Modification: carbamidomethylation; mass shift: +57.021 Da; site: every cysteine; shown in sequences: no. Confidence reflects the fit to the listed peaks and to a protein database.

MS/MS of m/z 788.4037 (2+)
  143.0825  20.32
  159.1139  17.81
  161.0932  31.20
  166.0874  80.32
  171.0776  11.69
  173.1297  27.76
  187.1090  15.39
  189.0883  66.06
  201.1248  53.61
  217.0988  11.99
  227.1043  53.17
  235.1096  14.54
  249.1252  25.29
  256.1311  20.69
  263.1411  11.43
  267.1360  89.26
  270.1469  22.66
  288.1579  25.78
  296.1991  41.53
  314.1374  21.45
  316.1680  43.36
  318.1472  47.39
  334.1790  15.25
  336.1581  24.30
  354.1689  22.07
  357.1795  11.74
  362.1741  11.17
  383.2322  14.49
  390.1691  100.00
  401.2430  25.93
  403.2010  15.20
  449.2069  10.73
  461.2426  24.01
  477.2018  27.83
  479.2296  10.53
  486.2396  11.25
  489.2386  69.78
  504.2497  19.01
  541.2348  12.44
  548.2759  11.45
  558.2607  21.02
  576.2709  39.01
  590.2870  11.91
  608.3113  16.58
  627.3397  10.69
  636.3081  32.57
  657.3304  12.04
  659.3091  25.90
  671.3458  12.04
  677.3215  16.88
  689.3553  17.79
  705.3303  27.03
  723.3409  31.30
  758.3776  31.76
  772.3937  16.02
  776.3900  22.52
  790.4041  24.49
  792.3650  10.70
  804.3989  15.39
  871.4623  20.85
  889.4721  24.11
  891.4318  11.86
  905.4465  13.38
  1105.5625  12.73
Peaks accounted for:
* 166.09 = y1 +F
* 267.14 = y2 +T
* 354.17 = y3 +S
* 201.12 = b2 +IS
* 401.24 = b4 +LS
* 627.34 = b6 +PE
* 790.40 = b7 +Y
* 889.47 = b8 +V
* 249.13 = y2-H2O
* 336.16 = y3-H2O
* 296.20 = b3-H2O
* 383.23 = b4-H2O
* 772.39 = b7-H2O
* 871.46 = b8-H2O
* 1105.56 = b10-H2O
* 173.13 = a2
* 270.15 = SLS-H2O internal
* 288.16 = SLS internal
* 314.14 = SPE internal
* 316.17 = VFS-H2O internal
* 334.18 = VFS internal
* 390.17 = PEY internal
* 477.20 = SPEY internal
* 489.24 = PEYV internal
* 636.31 = PEYVF internal
* 723.34 = PEYVFS internal
Top hit: ISLSPEYVFSVSTF
Posterior probability: 99%
Mods: none; Elemental formula: C75H110N14O23; Monoisotopic mass: 1574.7868 Da; Precursor error: +3.8 ppm; Bond coverage: 8 of 13; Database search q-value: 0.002; Protein match: Collagen alpha-3(VI) chain (COL6A3, P12111); Residues: 1381-1394; Precursor neutral mass: 1574.793 Da; Termini: one end was not made by the enzyme

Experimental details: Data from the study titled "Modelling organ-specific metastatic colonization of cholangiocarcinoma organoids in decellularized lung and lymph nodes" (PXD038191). This sample is of Homo sapiens origin. Sample conditions: material: decellularized lung tissue. Protease used: trypsin. Acquisition: HCD on Orbitrap Fusion Lumos.